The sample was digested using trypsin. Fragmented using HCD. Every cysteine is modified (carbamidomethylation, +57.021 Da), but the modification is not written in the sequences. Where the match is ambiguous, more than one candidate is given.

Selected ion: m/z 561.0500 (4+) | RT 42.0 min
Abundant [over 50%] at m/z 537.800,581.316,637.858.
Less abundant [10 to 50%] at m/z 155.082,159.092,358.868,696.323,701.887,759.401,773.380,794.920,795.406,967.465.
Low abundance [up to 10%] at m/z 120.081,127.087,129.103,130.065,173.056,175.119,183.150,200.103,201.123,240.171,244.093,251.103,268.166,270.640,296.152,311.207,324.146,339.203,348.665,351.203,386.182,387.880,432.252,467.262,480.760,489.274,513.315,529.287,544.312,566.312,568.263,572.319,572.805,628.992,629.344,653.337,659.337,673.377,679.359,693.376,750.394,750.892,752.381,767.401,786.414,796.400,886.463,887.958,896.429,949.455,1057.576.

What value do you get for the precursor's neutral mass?
With 1.00728 as the proton mass, (m/z − 1.00728) × 4 = 2240.171 Da.

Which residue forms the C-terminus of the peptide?
Arginine, written R.

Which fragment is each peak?
175.119 -> y_1 +R, 513.315 -> y_4 +PQL, 432.252 -> y_7²⁺ +GHR, 489.274 -> y_8²⁺ +N, 537.800 -> y_9²⁺ +P, 358.868 -> y_9³⁺, 581.316 -> y_10²⁺ +S, 387.880 -> y_10³⁺, 637.858 -> y_11²⁺ +I, 673.377 -> y_12²⁺ +A, 701.887 -> y_13²⁺ +G, 759.401 -> y_14²⁺ +D, 794.920 -> y_15²⁺ +A, 887.958 -> y_16²⁺ +W, 155.082 -> b_2 +GP, 268.166 -> b_3 +I, 339.203 -> b_4 +A, 467.262 -> b_5 +Q, 653.337 -> b_6 +W, 896.429 -> b_9 +ADG, 967.465 -> b_10 +A, 480.760 -> y_8-NH3²⁺, 1057.576 -> y_9-NH3, 529.287 -> y_9-NH3²⁺, 572.805 -> y_10-NH3²⁺, 629.344 -> y_11-NH3²⁺, 693.376 -> y_13-NH3²⁺, 750.394 -> y_14-H2O²⁺, 750.892 -> y_14-NH3²⁺, 786.414 -> y_15-NH3²⁺, 949.455 -> b_10-H2O, 127.087 -> a_2, 240.171 -> a_3, 311.207 -> a_4, 173.056 -> internal DG, 200.103 -> internal AQ, 201.123 -> internal IS, 244.093 -> internal ADG, 386.182 -> internal AQW, 659.337 -> internal PNGHRP, 159.092 -> immonium W

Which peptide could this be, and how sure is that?
- GPIAQWADGAISPNGHRPQLR (very strong)

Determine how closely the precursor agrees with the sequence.
Expected m/z 561.0463; deviation +6.5 ppm.